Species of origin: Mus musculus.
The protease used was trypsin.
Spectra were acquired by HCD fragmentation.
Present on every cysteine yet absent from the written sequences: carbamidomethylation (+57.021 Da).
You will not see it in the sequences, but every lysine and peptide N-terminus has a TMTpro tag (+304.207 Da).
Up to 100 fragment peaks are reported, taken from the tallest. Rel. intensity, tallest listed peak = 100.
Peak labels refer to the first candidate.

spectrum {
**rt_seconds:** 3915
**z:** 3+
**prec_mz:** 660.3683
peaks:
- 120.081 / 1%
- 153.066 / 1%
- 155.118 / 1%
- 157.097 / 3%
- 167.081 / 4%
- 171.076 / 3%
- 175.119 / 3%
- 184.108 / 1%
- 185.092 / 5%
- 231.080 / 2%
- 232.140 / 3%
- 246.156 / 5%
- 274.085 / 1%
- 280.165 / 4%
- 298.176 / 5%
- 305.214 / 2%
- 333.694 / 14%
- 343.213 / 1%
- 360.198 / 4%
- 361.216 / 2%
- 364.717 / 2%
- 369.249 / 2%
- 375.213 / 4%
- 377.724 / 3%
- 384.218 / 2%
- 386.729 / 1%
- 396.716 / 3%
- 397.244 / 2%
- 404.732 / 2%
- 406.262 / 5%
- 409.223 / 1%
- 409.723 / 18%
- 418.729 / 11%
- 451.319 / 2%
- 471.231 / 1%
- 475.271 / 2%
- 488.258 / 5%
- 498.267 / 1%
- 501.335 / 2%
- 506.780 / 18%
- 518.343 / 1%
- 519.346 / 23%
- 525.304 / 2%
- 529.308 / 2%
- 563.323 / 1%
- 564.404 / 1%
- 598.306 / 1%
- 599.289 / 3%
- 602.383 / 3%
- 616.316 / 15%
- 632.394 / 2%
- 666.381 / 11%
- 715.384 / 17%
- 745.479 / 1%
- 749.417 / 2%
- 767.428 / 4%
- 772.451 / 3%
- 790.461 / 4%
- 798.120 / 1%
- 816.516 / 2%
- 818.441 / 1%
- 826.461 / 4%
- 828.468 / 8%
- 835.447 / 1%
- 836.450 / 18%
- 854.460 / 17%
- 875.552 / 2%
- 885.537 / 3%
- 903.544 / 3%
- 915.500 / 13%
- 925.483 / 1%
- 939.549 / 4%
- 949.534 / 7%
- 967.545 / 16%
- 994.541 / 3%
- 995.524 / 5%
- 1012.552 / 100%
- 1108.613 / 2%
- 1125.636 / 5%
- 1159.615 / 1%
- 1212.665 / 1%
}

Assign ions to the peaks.
y9	1012.552
b2	519.346
b5-H2O	836.450
y9²⁺	506.780
y6	715.384
b5	854.460
b6	967.545
y5	616.316
y8	915.500
b3	666.381
y7	828.468
b6-H2O	949.534
b1	406.262
PS internal	185.092
y4	488.258
SLP internal	298.176
y10	1125.636
y9-NH3	995.524
SLP-H2O internal	280.165
b4	767.428
PS-H2O internal	167.081
y3	360.198
b5-CH4SO	790.461
a6	939.549
a5	826.461
y2	232.140
y9-H2O	994.541
PS-CO internal	157.097
y1	175.119
b6-CH4SO	903.544
y5-NH3	599.289
b3-CH4SO	602.383
b2-H2O	501.335
y10-NH3	1108.613
b4-H2O	749.417
PSLVQ internal	525.304
PSLV internal	397.244
cleaved tag	305.214
y9-NH3²⁺	498.267
y4-NH3	471.231
y11	1212.665
y10²⁺	563.323

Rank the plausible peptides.
TLM(ox)TSLPSLVQQQGR
Confidence: very strong

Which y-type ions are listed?
y1, y2, y3, y4, y5, y6, y7, y8, y9, y10 and y11.